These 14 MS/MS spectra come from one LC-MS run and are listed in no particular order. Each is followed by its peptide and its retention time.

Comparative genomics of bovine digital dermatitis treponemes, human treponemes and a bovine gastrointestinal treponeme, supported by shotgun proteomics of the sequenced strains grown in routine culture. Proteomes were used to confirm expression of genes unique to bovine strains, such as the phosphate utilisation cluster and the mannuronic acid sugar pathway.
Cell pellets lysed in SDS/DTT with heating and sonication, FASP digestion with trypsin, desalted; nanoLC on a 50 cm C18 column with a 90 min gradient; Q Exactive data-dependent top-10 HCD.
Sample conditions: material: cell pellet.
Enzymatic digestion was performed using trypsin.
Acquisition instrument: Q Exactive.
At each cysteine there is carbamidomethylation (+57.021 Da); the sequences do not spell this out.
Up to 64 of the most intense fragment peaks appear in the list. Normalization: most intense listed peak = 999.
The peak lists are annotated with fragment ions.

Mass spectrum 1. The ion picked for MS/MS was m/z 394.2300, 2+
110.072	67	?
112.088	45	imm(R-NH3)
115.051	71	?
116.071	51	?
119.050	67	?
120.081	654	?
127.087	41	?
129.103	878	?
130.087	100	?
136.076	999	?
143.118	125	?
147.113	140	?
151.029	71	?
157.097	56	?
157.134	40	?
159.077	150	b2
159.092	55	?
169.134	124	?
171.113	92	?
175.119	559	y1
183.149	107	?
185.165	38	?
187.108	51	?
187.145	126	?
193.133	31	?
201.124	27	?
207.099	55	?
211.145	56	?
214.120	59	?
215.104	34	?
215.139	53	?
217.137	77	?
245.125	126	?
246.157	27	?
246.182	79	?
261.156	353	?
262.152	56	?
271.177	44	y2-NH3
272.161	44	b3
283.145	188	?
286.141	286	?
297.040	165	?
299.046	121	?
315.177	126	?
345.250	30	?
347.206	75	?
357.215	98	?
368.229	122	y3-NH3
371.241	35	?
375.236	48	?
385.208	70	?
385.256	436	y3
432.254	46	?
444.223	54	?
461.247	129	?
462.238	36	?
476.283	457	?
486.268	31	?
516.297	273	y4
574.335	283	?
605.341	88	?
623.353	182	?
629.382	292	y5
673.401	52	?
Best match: SALMPIR (95%)
RT (min): 36.6

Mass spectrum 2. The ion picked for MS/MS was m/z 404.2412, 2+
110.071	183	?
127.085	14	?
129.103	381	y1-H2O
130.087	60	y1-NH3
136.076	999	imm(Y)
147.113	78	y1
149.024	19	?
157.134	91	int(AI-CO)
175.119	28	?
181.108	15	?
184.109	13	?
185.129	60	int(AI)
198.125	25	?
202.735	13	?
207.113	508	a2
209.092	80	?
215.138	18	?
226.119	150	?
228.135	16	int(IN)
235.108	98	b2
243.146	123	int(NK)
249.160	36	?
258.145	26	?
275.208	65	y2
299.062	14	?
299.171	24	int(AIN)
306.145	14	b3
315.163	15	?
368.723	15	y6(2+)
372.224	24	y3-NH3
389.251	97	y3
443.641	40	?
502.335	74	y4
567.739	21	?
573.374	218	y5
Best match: AYAINKK (99%)
RT (min): 15.1

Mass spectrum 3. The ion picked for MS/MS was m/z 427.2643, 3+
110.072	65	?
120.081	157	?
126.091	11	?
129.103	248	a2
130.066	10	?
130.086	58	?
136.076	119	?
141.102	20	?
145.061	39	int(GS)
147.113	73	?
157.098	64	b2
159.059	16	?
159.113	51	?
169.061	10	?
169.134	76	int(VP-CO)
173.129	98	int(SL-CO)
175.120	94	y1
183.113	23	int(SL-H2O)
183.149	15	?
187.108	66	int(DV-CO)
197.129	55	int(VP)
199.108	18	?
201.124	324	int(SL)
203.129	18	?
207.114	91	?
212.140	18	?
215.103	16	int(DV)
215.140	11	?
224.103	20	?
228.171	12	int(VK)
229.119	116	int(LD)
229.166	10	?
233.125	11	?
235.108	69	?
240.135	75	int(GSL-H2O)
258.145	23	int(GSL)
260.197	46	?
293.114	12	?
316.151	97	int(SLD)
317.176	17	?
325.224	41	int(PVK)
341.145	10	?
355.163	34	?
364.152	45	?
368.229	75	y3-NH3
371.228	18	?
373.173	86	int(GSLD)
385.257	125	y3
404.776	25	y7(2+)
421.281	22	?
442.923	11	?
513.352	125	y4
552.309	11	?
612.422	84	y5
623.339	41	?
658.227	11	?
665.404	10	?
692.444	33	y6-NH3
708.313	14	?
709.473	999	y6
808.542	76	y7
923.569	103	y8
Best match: VGSLDVPVKPLR (99%)
RT (min): 40.7

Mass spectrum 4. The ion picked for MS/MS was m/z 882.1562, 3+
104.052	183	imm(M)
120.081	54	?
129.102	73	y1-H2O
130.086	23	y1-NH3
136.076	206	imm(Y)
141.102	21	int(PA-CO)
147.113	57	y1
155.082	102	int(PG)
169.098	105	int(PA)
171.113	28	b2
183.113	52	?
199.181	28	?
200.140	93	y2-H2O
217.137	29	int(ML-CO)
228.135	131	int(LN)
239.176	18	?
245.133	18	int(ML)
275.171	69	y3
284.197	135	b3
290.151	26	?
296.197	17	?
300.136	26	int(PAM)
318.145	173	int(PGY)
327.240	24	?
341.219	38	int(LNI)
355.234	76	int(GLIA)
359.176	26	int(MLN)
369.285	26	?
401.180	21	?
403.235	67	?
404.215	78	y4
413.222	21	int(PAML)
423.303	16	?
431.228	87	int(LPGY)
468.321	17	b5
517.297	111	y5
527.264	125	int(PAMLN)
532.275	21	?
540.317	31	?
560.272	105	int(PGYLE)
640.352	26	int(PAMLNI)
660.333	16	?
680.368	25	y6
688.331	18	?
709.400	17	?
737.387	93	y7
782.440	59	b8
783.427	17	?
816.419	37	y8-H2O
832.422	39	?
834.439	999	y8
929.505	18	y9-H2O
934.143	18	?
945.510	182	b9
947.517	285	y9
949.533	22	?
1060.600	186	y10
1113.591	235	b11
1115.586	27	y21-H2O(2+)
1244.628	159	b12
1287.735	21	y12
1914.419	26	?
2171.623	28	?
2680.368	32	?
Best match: IGLIAGQEYPAMLNIILPGYLEGAK (98%)
RT (min): 87.5

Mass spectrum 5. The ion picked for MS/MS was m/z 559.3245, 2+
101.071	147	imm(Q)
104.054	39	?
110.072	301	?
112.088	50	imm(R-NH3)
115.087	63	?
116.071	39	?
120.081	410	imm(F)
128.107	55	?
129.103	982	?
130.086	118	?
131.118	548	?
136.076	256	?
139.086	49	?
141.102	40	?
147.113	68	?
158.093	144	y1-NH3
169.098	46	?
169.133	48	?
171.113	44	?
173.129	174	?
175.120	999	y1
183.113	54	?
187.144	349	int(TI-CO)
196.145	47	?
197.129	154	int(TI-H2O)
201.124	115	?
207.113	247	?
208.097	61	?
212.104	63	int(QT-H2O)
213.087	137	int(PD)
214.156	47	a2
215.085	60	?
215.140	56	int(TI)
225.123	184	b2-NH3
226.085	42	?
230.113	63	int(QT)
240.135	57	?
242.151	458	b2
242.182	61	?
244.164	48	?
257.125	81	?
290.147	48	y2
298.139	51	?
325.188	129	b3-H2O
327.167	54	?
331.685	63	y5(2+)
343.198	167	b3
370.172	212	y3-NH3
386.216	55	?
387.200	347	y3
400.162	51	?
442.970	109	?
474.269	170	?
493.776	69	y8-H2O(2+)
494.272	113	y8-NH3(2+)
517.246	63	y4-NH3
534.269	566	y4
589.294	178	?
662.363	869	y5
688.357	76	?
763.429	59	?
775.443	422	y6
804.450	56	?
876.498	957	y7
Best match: LQTIKFPDR (99%)
RT (min): 37.4

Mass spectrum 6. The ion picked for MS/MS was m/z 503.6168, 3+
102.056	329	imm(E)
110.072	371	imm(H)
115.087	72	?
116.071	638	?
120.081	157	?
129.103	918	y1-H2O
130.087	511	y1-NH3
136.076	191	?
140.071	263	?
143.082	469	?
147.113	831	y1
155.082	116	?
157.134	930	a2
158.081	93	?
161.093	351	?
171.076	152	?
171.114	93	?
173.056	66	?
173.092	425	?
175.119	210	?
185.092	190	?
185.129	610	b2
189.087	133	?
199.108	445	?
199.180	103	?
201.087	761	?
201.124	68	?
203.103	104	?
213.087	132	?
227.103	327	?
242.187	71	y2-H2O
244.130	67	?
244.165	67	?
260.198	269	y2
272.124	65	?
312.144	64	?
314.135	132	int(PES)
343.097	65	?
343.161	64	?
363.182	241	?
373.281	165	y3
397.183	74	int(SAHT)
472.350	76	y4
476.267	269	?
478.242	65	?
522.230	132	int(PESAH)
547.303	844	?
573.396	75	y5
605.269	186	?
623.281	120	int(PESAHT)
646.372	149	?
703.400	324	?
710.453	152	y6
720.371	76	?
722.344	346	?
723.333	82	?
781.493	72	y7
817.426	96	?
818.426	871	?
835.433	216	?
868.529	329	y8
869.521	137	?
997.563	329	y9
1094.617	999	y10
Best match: IAETPESAHTVLLK (99%)
RT (min): 35.5

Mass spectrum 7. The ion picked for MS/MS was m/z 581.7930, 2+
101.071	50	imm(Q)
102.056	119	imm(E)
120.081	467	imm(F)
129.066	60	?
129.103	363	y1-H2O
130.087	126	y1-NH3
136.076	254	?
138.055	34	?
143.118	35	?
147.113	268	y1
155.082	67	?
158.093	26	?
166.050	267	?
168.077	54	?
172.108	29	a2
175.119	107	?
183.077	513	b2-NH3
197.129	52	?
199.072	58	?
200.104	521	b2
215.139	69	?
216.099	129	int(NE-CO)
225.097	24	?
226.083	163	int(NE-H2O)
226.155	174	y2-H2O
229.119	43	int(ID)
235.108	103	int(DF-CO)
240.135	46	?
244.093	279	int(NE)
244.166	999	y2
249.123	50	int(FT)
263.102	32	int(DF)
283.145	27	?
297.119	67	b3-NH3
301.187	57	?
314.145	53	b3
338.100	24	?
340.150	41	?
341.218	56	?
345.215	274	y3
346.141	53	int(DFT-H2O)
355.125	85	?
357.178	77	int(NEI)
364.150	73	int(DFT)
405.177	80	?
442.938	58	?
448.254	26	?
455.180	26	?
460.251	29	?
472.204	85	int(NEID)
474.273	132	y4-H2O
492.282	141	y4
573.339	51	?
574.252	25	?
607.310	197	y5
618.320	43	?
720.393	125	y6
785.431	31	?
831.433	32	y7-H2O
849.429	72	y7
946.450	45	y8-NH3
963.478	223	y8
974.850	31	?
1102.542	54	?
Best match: AQNEIDFTPK (99%)
RT (min): 37.8

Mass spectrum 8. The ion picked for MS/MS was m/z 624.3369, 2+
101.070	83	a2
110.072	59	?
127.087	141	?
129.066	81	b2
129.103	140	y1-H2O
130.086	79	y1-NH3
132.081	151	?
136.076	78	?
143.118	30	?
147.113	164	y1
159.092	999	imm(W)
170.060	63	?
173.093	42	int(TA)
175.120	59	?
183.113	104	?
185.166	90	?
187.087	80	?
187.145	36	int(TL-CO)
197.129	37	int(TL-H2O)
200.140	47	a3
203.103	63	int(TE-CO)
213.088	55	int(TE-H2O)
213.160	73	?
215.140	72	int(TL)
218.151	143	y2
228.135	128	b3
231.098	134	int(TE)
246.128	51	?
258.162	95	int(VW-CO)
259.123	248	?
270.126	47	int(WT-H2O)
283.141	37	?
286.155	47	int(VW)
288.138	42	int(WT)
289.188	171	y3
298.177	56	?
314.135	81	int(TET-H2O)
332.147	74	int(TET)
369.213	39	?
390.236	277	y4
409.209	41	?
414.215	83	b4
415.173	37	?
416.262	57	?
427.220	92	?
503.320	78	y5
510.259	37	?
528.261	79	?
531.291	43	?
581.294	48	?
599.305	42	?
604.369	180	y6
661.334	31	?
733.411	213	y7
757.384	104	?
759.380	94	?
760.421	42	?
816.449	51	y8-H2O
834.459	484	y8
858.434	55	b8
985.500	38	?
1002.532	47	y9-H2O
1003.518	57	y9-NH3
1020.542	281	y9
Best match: GAVWTETLTAAK (99%)
RT (min): 48.1

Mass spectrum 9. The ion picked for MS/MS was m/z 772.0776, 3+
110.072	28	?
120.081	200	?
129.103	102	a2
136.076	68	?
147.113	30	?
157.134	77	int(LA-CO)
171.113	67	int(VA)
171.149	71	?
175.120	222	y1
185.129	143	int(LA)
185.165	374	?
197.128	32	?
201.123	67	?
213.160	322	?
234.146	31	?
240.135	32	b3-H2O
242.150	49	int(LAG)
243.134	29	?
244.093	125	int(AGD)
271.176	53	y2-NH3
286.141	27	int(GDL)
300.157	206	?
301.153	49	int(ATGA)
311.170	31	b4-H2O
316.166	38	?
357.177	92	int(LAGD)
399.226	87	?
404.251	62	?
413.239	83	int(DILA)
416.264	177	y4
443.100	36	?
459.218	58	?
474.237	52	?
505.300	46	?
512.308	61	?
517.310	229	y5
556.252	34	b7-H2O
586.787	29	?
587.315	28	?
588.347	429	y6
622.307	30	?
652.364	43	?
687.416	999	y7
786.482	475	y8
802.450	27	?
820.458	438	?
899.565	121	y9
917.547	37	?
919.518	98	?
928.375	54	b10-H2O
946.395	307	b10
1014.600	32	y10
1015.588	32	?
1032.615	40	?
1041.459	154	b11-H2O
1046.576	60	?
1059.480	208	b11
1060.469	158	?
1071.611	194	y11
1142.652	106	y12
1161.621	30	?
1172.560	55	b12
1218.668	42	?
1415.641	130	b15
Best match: VGTAGGMQEDILAGDLVVATGAIR (99%)
Further peaks fit a co-eluting peptide: LVLGEIVPAFTGISK [z=2] - y1 147.113, b2 213.160, y2 234.146, y4 404.251, y5 505.300, b5 512.308, y6 652.364, y8 820.458, y10 1032.615, y12 1218.668
RT (min): 72.0

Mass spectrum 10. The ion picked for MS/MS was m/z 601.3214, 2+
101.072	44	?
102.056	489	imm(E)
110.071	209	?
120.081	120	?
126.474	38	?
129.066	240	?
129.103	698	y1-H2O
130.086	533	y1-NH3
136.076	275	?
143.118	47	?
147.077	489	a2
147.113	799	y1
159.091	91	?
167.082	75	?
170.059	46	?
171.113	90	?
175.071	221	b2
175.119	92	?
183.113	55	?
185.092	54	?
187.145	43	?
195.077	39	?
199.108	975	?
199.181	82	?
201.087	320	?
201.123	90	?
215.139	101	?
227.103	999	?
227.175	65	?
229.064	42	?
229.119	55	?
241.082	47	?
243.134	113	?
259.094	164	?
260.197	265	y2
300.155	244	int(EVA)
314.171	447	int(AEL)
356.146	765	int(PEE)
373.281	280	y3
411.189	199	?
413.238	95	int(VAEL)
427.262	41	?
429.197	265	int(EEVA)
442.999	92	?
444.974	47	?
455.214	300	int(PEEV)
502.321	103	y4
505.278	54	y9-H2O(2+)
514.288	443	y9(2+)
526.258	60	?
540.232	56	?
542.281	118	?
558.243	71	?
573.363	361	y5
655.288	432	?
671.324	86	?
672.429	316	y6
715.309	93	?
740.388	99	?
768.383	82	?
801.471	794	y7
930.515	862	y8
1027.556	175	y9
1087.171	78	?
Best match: SSPEEVAELIK (99%)
RT (min): 49.3

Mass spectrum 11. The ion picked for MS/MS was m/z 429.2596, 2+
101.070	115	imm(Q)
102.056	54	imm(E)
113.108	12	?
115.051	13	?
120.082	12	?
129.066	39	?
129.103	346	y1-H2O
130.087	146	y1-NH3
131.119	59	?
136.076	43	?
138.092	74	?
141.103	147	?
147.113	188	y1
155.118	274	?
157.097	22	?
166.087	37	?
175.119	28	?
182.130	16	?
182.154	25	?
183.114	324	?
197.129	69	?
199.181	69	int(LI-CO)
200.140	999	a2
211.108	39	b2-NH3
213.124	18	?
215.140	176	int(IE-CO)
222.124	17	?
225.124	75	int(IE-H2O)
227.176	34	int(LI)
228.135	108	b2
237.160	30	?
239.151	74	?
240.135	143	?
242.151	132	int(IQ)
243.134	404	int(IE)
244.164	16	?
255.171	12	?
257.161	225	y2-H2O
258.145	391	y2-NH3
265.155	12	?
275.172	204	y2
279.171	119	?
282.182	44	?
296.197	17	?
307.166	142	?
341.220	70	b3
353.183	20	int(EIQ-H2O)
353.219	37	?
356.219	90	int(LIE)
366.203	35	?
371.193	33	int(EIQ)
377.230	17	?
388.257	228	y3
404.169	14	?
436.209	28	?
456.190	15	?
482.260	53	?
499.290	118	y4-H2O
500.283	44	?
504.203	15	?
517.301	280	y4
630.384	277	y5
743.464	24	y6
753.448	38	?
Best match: NLIEIQK (99%)
RT (min): 36.2

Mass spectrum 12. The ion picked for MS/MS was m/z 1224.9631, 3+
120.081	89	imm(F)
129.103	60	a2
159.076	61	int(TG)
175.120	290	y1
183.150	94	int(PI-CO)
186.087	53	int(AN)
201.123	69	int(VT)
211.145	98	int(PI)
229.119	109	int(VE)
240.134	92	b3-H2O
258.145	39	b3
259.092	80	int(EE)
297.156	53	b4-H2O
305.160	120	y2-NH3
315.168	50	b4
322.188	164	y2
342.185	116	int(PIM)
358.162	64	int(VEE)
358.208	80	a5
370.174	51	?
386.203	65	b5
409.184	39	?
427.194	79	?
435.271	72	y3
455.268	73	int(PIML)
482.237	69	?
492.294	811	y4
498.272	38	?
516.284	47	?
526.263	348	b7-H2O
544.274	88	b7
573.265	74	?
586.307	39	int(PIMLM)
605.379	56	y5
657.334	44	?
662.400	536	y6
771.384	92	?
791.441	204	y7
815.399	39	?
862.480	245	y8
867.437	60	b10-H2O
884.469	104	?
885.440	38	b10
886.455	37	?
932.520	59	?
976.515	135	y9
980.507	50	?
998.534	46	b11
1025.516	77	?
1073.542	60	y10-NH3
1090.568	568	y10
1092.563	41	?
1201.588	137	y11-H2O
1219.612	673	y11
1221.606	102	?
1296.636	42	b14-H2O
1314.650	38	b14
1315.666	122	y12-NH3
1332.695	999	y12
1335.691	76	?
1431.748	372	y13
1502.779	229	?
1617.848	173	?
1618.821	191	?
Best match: GVTGAGTPIMLMANIGTVEEIDAVLENNAEGIGLFR (99%)
RT (min): 98.9

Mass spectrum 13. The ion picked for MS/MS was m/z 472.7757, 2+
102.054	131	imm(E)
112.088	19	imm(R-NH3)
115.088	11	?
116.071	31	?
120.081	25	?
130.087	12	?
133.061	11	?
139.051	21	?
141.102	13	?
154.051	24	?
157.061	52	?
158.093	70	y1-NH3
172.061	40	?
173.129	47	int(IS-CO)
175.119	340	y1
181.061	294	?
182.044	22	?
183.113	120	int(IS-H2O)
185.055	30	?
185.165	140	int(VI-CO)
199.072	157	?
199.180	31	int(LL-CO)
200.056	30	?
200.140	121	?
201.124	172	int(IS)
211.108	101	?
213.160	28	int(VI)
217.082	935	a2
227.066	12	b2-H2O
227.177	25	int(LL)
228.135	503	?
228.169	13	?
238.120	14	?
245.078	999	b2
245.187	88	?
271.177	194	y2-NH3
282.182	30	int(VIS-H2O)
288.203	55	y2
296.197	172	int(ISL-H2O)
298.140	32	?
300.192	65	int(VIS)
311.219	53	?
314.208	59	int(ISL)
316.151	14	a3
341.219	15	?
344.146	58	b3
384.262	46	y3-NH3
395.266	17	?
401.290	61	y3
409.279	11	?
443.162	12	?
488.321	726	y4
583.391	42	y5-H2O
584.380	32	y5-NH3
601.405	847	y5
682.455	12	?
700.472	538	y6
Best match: DEVISLLR (99%)
RT (min): 55.3

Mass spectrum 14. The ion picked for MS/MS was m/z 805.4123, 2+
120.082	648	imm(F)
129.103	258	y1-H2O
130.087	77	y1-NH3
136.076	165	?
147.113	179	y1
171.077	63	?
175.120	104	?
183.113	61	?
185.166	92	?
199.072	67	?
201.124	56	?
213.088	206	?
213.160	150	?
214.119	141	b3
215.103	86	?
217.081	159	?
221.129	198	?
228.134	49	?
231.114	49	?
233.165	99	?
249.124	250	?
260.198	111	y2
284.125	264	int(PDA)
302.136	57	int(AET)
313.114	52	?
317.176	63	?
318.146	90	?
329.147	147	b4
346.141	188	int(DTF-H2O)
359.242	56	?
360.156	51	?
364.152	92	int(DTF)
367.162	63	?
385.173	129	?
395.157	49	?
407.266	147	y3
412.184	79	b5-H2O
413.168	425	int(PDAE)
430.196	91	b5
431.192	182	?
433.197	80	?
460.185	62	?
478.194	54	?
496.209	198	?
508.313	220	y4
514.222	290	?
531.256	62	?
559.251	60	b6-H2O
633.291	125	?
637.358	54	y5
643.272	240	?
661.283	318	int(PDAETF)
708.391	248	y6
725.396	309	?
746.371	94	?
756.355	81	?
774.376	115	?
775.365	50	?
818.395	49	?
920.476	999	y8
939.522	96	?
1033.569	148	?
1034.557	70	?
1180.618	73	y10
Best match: GGVDTFLPDAETFIK (99%)
RT (min): 68.8